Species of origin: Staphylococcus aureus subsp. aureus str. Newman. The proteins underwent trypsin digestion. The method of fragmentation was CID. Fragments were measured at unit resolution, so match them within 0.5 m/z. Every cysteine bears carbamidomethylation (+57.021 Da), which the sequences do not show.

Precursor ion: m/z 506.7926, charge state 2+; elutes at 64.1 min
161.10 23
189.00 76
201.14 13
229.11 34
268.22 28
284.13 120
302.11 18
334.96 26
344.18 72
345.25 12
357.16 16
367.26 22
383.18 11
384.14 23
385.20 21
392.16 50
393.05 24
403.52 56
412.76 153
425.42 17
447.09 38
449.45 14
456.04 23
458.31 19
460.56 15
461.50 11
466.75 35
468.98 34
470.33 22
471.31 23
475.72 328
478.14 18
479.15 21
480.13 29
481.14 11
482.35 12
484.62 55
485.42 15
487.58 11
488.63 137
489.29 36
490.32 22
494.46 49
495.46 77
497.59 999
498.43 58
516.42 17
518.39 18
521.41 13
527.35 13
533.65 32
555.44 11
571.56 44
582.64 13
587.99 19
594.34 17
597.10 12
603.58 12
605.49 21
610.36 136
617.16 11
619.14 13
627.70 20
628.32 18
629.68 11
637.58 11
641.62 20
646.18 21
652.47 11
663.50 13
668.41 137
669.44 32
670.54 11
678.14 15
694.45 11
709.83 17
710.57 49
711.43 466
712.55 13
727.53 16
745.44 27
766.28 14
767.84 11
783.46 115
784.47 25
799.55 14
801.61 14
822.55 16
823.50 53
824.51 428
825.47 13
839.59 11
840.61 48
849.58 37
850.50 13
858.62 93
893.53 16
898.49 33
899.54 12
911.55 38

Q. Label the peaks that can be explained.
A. 268.22 [y2+ +LK(+8)]; 367.26 [y3+ +V]; 495.46 [y4+ +Q]; 610.36 [y5+ +D]; 711.43 [y6+ +T]; 824.51 [y7+ +L]; 412.76 [y7++]; 911.55 [y8+ +S]; 189.00 [b2+ +TS]; 646.18 [b6+]; 745.44 [b7+ +V]; 858.62 [b8+ +L]; 284.13 [b3-H2O+]; 161.10 [a2+]; 497.59 [precursor-H2O++]; 712.55 [y6+ 13C]; 825.47 [y7+ 13C]

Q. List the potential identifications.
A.
1. TSLTDQVLK(+8): almost certain, 99%